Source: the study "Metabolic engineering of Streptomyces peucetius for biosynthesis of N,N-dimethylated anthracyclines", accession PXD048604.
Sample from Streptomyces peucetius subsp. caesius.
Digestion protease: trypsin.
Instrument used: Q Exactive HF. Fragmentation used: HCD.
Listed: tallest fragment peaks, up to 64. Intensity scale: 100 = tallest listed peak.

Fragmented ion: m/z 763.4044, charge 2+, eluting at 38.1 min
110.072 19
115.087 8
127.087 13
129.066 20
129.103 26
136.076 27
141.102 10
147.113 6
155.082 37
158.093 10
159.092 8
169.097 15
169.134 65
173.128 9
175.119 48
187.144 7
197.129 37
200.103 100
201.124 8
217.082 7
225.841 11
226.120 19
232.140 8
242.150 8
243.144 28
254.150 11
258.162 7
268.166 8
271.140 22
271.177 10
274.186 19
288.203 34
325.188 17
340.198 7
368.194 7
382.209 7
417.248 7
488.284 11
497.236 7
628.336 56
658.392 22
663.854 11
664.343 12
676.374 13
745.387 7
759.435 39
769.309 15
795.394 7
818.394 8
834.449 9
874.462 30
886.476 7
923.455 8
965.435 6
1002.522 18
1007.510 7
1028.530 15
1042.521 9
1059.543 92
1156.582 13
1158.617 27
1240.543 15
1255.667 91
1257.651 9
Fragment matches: 129.07 -> b2, 141.10 -> AP-CO internal, 158.09 -> y1-NH3, 169.10 -> AP internal, 169.13 -> PV-CO internal, 175.12 -> y1, 197.13 -> PV internal, 200.10 -> b3, 217.08 -> DT internal, 242.15 -> GLA internal, 243.14 -> a4, 254.15 -> PVG internal, 268.17 -> APV internal, 271.14 -> b4, 271.18 -> y2-NH3, 288.20 -> y2, 325.19 -> APVG internal, 340.20 -> a5, 368.19 -> b5, 382.21 -> PVGQ internal, 417.25 -> y3, 488.28 -> y4, 497.24 -> PVGQD internal, 628.34 -> y12++, 658.39 -> y6, 663.85 -> y13++, 759.44 -> y7, 874.46 -> y8, 1002.52 -> y9, 1042.52 -> y10-NH3, 1059.54 -> y10, 1158.62 -> y11, 1255.67 -> y12
Putative peptide: AGAAPVGQDTGLAEIR
Chance of being right: 99%
Modifications: none
Molecular formula: C64H108N20O23
Calculated monoisotopic mass: 1524.7896 Da
Matched intensity: 70%
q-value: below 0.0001
Source protein: Phosphomannomutase/phosphoglucomutase (OGH68_13780, A0ABY6I626)
Species: Streptomyces peucetius
Precursor neutral mass: 1524.794 Da
Residues whose order the peaks leave open: A1-G2, G11-L12
Apparently also in the isolation window: EGDGSGDQLYIQGHASPGIYAR (3+, m/z 764.36): 676.37 -> y6, 834.45 -> y8, 1028.53 -> y10, 1156.58 -> y11